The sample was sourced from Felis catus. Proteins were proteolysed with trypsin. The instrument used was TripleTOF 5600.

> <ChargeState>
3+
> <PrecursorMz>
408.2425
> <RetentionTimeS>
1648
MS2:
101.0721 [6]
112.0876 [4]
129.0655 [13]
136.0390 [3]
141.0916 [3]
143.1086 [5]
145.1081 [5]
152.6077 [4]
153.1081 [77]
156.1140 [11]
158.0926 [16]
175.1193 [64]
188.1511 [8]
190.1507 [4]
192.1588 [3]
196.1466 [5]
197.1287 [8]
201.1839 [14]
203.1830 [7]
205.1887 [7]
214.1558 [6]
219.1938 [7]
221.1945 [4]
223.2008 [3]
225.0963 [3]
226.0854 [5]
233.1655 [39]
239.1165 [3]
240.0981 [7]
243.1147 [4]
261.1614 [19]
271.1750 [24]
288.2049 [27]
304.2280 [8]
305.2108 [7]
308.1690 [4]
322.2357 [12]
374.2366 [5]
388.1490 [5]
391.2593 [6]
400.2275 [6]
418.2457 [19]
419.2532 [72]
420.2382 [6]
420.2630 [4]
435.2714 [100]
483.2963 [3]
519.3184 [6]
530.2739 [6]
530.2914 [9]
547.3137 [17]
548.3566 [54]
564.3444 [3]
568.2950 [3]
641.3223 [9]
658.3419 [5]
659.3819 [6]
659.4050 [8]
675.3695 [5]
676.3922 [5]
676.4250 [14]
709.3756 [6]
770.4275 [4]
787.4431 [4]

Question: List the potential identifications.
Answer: (itraq8)-NQQIFLR
Assignment confidence: 99%

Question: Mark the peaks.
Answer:
  101.07 imm. Q
  112.09 imm. R-NH3
  158.09 y1-NH3
  175.12 y1
  233.17 int. IF-CO
  261.16 int. IF
  271.18 y2-NH3
  288.20 y2
  305.21 whole tag
  391.26 a1
  418.25 y3-NH3
  419.25 b1
  435.27 y3
  519.32 a2
  530.29 b2-NH3
  547.31 b2
  548.36 y4
  658.34 b3-NH3
  659.38 y5-NH3
  675.37 b3
  676.43 y5
  787.44 y6-NH3

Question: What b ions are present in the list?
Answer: b1, b2 and b3.

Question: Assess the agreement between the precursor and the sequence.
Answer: m/z calculated: 408.2452. Resulting error: -6.5 ppm.

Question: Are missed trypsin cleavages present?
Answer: Missed cleavages: none.